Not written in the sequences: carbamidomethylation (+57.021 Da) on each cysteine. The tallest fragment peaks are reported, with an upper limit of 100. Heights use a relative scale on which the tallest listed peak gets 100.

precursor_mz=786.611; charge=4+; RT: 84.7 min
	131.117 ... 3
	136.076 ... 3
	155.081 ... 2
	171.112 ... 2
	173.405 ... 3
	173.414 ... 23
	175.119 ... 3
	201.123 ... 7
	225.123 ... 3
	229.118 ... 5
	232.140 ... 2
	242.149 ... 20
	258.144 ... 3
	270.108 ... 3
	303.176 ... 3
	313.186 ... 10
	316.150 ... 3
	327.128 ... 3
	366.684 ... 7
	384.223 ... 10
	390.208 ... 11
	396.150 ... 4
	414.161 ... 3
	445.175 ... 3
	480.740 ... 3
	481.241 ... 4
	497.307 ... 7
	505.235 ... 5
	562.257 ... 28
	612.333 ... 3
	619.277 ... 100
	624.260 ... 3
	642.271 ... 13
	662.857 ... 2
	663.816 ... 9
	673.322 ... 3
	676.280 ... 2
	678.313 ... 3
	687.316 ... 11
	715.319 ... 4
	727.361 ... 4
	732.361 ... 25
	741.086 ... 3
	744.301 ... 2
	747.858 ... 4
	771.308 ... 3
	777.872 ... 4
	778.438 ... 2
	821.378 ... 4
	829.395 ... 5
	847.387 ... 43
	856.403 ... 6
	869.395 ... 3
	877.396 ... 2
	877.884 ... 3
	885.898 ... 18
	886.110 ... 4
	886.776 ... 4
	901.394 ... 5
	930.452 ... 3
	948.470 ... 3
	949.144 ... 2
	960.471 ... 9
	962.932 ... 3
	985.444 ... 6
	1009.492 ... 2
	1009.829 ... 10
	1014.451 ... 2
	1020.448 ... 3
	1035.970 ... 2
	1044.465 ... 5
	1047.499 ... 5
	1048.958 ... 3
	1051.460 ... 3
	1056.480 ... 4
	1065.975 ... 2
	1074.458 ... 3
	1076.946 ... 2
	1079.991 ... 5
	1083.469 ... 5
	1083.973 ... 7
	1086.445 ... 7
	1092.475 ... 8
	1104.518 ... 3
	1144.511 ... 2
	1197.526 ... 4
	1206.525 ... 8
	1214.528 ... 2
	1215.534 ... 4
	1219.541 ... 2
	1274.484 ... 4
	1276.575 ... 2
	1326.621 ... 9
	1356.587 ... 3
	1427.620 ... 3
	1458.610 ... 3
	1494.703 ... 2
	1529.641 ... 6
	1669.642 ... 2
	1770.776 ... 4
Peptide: LQAALDDEEAGGRPAM[Oxidation]EPGN[Deamidated]GSLDLGGDSAGR (0.98)
Modifications: oxidation on M16 and deamidation on N20
Formula: C126H203N39O53S
Monoisotopic mass: 3142.4109 Da
Intensity explained: 74%
Backbone bonds with an ion: 27 of 31
Source protein: Heterogeneous nuclear ribonucleoprotein U (HNRNPU, Q00839)
Species: Homo sapiens
Peak assignments:
mz,ion
155.081,int(PG)
171.112,int(LG)
175.119,y1
201.123,int(SL)
225.123,b2-17
229.118,int(LD)
232.140,y2
242.149,b2
258.144,int(GSL)
270.108,int(PGN[Deamidated])
303.176,y3
313.186,b3
316.150,int(SLD)
327.128,int(PGN[Deamidated]G)
366.684,y8^2
384.223,b4
390.208,y4
414.161,int(PGN[Deamidated]GS)
445.175,int(PAM[Oxidation]E)
480.740,y10^2
497.307,b5
505.235,y5
562.257,y6
612.333,b6
619.277,y7
663.816,b13^2
678.313,y15-18^2
687.316,y15^2
727.361,b7
732.361,y8
747.858,b15^2
821.378,b16^2
847.387,y9
856.403,b8
885.898,b17^2
960.471,y10
962.932,b19^2
985.444,b9
1020.448,b20^2
1044.465,y22^2
1047.499,y11
1048.958,b21^2
1056.480,b10
1079.991,y23^2
1083.469,b22-18^2
1083.973,b22-18^2 isotope
1092.475,b22^2
1104.518,y12
1144.511,y24^2
1197.526,b24-18^2
1206.525,b24^2
1219.541,y13
1276.575,y14
1326.621,b13
1356.587,y15-17
1494.703,b15
1770.776,b17

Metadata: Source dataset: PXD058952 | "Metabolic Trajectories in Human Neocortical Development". This one is from Homo sapiens. Enzyme: trypsin. Mass spectrometer Orbitrap Fusion, fragmentation HCD.